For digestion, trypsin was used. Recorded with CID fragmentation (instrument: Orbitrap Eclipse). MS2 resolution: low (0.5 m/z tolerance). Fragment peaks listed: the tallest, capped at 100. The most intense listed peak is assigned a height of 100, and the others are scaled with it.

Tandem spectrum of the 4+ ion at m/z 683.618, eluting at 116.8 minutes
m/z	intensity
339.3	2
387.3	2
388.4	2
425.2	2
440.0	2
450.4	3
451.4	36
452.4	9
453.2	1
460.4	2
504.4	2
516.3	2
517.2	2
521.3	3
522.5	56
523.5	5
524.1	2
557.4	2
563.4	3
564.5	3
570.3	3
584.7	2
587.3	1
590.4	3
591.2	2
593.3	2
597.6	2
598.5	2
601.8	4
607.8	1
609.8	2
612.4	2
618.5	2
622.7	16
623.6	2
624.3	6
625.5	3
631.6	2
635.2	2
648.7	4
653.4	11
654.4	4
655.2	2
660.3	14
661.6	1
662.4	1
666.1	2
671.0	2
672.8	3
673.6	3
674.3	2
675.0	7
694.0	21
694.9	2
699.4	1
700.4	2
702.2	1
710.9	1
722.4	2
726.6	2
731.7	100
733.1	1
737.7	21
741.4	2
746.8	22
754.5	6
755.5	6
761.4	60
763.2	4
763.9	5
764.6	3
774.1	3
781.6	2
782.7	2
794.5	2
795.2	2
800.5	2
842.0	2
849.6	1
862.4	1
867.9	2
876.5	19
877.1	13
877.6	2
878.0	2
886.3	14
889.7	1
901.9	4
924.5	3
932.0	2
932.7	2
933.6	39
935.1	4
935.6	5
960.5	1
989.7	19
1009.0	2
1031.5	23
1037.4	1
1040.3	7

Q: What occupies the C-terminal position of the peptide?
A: The residue is lysine (K).

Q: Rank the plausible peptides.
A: [TMTpro]-FLESHLDDTEPYLLTMAK[TMTpro] - firm, 99%

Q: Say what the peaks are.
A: 522.5 [y2], 451.4 [y1], 1031.5 [b6 or b15-H2O++], 746.8 [b10++], 989.7 [b14++], 876.5 [b12++], 653.4 [y3], 754.5 [y4], 523.5 [y2 isotope], 654.4 [y3 isotope], 504.4 [y2-H2O]

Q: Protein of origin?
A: Telomeric repeat-binding factor 2 (Terf2, O35144), residues 269 to 286.

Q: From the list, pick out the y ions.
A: y1, y2, y3 and y4.

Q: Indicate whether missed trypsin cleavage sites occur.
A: There are none.